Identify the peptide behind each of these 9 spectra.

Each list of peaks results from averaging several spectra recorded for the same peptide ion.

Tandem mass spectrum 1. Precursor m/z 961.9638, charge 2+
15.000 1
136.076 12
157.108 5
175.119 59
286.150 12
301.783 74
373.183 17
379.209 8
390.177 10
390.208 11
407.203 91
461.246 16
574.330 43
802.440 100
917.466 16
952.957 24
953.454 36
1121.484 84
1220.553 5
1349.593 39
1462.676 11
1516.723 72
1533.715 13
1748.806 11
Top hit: YSRPSATNEDVEIASQR
Certainty: firm
Mods: none | Calculated mass: 1921.9130 Da | Cleavages seen: 8 of 16
Annotated peaks: 175.119 = y(1); 390.208 = y(3); 461.246 = y(4); 574.330 = y(5); 802.440 = y(7); 917.466 = y(8); 1516.723 = y(14); 407.203 = b(3); 1121.484 = b(10); 1220.553 = b(11); 1349.593 = b(12); 1462.676 = b(13); 1533.715 = b(14); 1748.806 = b(16); 157.108 = y(1)-H2O; 286.150 = y(2)-NH3; 373.183 = y(3)-NH3; 390.177 = b(3)-NH3; 379.209 = a(3); 952.957 = prec-H2O²⁺; 953.454 = prec-NH3²⁺; 136.076 = immonium Y

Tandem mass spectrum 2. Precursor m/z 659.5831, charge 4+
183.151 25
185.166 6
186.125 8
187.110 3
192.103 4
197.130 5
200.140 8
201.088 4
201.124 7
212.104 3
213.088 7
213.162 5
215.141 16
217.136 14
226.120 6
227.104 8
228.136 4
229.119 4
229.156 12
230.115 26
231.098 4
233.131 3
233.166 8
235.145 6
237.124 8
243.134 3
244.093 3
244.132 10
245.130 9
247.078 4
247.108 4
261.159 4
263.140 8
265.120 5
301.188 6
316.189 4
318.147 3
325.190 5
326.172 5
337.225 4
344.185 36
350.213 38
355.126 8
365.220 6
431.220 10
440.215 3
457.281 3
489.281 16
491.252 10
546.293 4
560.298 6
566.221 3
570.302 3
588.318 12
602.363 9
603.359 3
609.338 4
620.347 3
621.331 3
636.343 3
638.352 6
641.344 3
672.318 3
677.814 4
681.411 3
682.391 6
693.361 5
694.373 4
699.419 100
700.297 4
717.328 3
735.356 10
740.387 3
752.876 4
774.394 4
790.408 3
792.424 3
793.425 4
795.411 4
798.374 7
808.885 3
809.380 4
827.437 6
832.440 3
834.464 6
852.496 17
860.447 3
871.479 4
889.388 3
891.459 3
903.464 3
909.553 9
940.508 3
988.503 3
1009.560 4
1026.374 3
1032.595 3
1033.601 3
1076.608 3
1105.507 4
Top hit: YTADDAEEMIGKLTGMPIPLNSLR
Certainty: good
Mods: none | Calculated mass: 2634.3033 Da | Cleavages seen: 8 of 23 | Organism: Escherichia coli
Annotated peaks: 489.281 = y(4); 602.363 = y(5); 699.419 = y(6); 350.213 = y(6)²⁺; 909.553 = y(8); 265.120 = b(2); 566.221 = b(5); 1026.374 = b(9); 798.374 = b(15)²⁺; 681.411 = y(6)-H2O; 682.391 = y(6)-NH3; 247.108 = b(2)-H2O; 318.147 = b(3)-H2O; 237.124 = a(2); 325.190 = PLN internal; 603.359 = y(5) iso1

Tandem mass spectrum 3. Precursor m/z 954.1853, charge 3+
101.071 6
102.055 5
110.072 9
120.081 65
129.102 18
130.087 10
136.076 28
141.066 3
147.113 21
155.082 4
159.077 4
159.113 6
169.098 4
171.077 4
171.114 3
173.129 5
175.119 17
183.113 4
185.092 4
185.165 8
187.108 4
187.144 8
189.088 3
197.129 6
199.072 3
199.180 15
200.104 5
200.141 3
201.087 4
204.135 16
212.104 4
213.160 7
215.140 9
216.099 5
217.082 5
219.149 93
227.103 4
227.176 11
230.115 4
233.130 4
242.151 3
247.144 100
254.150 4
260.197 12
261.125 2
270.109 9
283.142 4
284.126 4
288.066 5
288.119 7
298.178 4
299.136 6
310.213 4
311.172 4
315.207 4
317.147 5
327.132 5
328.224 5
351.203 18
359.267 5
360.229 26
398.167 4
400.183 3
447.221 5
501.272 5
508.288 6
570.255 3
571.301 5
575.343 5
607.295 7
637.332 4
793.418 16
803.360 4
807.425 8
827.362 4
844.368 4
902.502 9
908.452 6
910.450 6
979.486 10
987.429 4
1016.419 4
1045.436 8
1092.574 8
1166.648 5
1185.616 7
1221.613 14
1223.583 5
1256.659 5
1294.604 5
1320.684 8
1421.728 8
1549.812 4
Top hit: GAIVTGKVTAVDAKGATVELADGVEGYLR
Certainty: good
Mods: none | Calculated mass: 2859.5342 Da | Cleavages seen: 11 of 28 | Organism: Escherichia coli
Annotated peaks: 175.119 = y(1); 508.288 = y(4); 637.332 = y(5); 793.418 = y(7); 908.452 = y(8); 979.486 = y(9); 1092.574 = y(10); 1221.613 = y(11); 1320.684 = y(12); 1421.728 = y(13); 242.151 = b(3); 1166.648 = b(13)-NH3; 101.071 = a(2); 102.055 = immonium E; 136.076 = immonium Y

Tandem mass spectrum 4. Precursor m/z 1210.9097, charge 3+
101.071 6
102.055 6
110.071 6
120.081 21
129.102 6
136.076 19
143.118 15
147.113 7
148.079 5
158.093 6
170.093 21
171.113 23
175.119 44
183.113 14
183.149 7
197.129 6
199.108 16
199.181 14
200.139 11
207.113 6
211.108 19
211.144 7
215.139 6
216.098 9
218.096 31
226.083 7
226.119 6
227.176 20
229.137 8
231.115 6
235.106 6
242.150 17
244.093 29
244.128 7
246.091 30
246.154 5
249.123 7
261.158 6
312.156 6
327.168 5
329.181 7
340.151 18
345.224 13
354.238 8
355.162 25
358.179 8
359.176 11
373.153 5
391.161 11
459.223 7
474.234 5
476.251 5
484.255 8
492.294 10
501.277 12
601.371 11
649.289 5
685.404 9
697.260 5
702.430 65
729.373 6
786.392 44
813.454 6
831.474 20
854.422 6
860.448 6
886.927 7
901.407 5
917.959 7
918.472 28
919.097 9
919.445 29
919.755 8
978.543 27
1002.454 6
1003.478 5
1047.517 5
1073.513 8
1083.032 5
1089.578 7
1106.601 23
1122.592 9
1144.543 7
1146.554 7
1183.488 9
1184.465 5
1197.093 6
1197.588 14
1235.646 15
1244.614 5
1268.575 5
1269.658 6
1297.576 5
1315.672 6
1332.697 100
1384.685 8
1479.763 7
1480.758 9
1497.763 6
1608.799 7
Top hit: FM[Oxidation]NLAFQHM[Oxidation]ADTAERLNEFPEQFEPLFGLR
Certainty: good
Mods: oxidation on M2 and oxidation on M9 | Calculated mass: 3629.7072 Da | Cleavages seen: 12 of 29 | Organism: Escherichia coli
Annotated peaks: 175.119 = y(1); 345.224 = y(3); 492.294 = y(4); 702.430 = y(6); 831.474 = y(7); 978.543 = y(8); 1106.601 = y(9); 1235.646 = y(10); 1332.697 = y(11); 1479.763 = y(12); 1608.799 = y(13); 918.472 = y(15)²⁺; 158.093 = y(1)-NH3; 685.404 = y(6)-NH3; 1089.578 = y(9)-NH3; 1315.672 = y(11)-NH3; 231.115 = b(2)-CH4SO; 355.162 = PEQ internal; 373.153 = NEF-H2O internal; 391.161 = NEF internal; 101.071 = immonium Q; 102.055 = immonium E; 110.071 = immonium H; 120.081 = immonium F; 1480.758 = y(12) iso1

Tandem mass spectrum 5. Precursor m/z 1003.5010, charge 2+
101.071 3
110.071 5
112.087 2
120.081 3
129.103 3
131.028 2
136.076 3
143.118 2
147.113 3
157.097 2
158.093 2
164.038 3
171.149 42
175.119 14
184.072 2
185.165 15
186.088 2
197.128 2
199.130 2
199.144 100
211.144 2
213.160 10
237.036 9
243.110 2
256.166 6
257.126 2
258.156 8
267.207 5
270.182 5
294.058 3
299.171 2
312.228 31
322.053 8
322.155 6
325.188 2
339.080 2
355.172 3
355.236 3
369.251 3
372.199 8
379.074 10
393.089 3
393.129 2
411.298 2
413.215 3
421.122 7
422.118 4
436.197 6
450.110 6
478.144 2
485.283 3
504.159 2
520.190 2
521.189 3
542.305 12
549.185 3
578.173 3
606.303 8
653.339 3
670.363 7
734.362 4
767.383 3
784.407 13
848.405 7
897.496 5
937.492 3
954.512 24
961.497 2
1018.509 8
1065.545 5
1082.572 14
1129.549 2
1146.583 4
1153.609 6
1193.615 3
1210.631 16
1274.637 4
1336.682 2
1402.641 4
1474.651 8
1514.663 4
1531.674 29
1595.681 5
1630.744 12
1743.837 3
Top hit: [Benzoyl]-VVIVGC[Carbamidomethyl]GAQGLNQGLNM[Oxidation]R
Certainty: good
Mods: benzoylation on the N-terminus, carbamidomethylation on C6 and oxidation on M17 | Calculated mass: 2004.9874 Da | Cleavages seen: 9 of 17 | Organism: Escherichia coli
Annotated peaks: 175.119 = y(1); 322.155 = y(2); 436.197 = y(3); 606.303 = y(5); 734.362 = y(6); 848.405 = y(7); 961.497 = y(8); 1018.509 = y(9); 1274.637 = y(12); 158.093 = y(1)-NH3; 258.156 = y(2)-CH4SO; 372.199 = y(3)-CH4SO; 485.283 = y(4)-CH4SO; 542.305 = y(5)-CH4SO; 670.363 = y(6)-CH4SO; 784.407 = y(7)-CH4SO; 897.496 = y(8)-CH4SO; 954.512 = y(9)-CH4SO; 1082.572 = y(10)-CH4SO; 1129.549 = y(10)-NH3; 1153.609 = y(11)-CH4SO; 1210.631 = y(12)-CH4SO; 1474.651 = y(14)-NH3; 101.071 = immonium Q; 112.087 = immonium R-NH3

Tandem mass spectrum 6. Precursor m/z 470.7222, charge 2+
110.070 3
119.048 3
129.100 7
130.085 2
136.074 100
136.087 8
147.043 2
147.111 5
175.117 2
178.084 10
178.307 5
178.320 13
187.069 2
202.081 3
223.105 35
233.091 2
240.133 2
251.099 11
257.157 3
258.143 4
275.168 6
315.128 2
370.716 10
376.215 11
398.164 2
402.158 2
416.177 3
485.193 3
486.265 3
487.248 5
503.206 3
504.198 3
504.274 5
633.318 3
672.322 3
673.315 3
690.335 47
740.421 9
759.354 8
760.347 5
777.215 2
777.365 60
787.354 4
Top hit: YSGEQTQK
Certainty: firm
Mods: none | Calculated mass: 939.4298 Da | Cleavages seen: 7 of 7 | Organism: Escherichia coli
Annotated peaks: 147.111 = y(1); 275.168 = y(2); 376.215 = y(3); 504.274 = y(4); 633.318 = y(5); 690.335 = y(6); 777.365 = y(7); 251.099 = b(2); 129.100 = y(1)-H2O; 130.085 = y(1)-NH3; 257.157 = y(2)-H2O; 258.143 = y(2)-NH3; 486.265 = y(4)-H2O; 487.248 = y(4)-NH3; 672.322 = y(6)-H2O; 673.315 = y(6)-NH3; 759.354 = y(7)-H2O; 760.347 = y(7)-NH3; 233.091 = b(2)-H2O; 223.105 = a(2); 187.069 = GE internal; 315.128 = GEQ internal; 402.158 = SGEQ internal; 416.177 = GEQT internal; 136.074 = immonium Y

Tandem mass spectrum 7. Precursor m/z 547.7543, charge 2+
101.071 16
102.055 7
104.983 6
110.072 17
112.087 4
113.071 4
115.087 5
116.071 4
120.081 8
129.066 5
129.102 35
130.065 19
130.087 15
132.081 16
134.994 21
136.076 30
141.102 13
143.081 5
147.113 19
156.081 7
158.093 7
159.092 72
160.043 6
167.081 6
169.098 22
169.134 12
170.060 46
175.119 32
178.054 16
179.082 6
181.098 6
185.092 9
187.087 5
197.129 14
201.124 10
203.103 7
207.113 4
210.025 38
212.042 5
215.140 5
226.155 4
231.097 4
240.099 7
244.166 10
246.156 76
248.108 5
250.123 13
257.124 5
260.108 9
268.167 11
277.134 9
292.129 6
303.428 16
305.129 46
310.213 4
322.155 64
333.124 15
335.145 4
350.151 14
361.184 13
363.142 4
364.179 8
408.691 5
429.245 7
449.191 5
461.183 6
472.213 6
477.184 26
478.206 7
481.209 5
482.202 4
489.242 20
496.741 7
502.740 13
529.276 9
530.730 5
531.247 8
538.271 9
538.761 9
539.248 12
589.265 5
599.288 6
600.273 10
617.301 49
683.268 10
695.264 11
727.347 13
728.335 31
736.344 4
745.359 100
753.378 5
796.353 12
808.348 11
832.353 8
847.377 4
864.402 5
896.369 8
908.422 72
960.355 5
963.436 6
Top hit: WYQQQDAR
Certainty: firm
Mods: none | Calculated mass: 1093.4941 Da | Cleavages seen: 7 of 7
Annotated peaks: 175.119 = y(1); 246.156 = y(2); 361.184 = y(3); 489.242 = y(4); 617.301 = y(5); 745.359 = y(6); 908.422 = y(7); 350.151 = b(2); 478.206 = b(3); 158.093 = y(1)-NH3; 472.213 = y(4)-NH3; 599.288 = y(5)-H2O; 600.273 = y(5)-NH3; 727.347 = y(6)-H2O; 728.335 = y(6)-NH3; 364.179 = y(6)-H2O²⁺; 461.183 = b(3)-NH3; 322.155 = a(2); 257.124 = QQ internal; 292.129 = YQ internal; 101.071 = immonium Q; 112.087 = immonium R-NH3; 136.076 = immonium Y; 159.092 = immonium W

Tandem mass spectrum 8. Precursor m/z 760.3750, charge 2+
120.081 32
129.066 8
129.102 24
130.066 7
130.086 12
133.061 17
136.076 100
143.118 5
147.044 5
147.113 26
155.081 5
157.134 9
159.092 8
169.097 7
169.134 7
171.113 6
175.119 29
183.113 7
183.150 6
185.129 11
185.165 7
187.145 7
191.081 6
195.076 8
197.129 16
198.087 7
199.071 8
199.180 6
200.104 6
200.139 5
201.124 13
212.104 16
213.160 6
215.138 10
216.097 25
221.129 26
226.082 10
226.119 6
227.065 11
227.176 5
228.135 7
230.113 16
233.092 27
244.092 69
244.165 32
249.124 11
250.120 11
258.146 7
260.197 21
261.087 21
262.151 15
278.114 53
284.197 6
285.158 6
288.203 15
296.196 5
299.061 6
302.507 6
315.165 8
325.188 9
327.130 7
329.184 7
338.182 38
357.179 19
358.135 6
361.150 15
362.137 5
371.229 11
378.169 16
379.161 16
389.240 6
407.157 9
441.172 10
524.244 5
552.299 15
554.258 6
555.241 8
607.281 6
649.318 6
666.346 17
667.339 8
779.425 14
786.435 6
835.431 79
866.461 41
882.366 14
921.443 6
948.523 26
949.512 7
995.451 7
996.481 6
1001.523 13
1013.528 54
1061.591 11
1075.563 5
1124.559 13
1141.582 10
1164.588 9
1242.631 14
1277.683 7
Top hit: YNTQFSLNYELK
Certainty: firm
Mods: none | Calculated mass: 1518.7355 Da | Cleavages seen: 10 of 11
Annotated peaks: 147.113 = y(1); 260.197 = y(2); 389.240 = y(3); 552.299 = y(4); 666.346 = y(5); 779.425 = y(6); 866.461 = y(7); 1013.528 = y(8); 1141.582 = y(9); 1242.631 = y(10); 278.114 = b(2); 379.161 = b(3); 129.102 = y(1)-H2O; 130.086 = y(1)-NH3; 371.229 = y(3)-H2O; 649.318 = y(5)-NH3; 1124.559 = y(9)-NH3; 261.087 = b(2)-NH3; 361.150 = b(3)-H2O; 362.137 = b(3)-NH3; 250.120 = a(2); 315.165 = SLN internal; 407.157 = NYE internal; 120.081 = immonium F; 136.076 = immonium Y; 667.339 = y(5) iso1

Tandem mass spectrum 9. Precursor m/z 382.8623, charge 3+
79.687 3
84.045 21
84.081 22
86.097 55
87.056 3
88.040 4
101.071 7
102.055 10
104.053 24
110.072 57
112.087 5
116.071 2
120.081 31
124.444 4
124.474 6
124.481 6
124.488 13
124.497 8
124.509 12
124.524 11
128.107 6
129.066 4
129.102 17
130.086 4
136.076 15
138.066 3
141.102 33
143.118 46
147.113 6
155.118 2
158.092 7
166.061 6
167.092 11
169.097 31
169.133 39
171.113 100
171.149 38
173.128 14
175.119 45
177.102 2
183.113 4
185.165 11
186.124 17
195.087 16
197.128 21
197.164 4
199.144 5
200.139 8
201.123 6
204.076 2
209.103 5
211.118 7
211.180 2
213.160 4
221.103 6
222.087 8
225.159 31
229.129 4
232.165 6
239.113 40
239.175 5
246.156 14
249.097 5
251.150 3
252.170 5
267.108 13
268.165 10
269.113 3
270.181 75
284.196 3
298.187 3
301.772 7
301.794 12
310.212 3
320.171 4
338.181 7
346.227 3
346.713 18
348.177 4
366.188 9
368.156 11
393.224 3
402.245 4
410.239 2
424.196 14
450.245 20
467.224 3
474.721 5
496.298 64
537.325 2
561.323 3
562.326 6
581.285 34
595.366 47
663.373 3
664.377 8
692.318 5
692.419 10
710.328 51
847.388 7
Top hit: VVTHEMGFAR
Certainty: firm
Mods: none | Calculated mass: 1145.5652 Da | Cleavages seen: 8 of 9
Annotated peaks: 175.119 = y(1); 246.156 = y(2); 393.224 = y(3); 450.245 = y(4); 581.285 = y(5); 710.328 = y(6); 847.388 = y(7); 424.196 = y(7)²⁺; 474.721 = y(8)²⁺; 199.144 = b(2); 158.092 = y(1)-NH3; 229.129 = y(2)-NH3; 692.318 = y(6)-H2O; 171.149 = a(2); 320.171 = VTH-H2O internal; 338.181 = VTH internal; 368.156 = THE internal; 467.224 = VTHE internal; 84.045 = immonium E-H2O; 102.055 = immonium E; 104.053 = immonium M; 110.072 = immonium H; 112.087 = immonium R-NH3; 120.081 = immonium F

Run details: The biological source of the sample is Escherichia coli. Tandem mass spectra were obtained by HCD.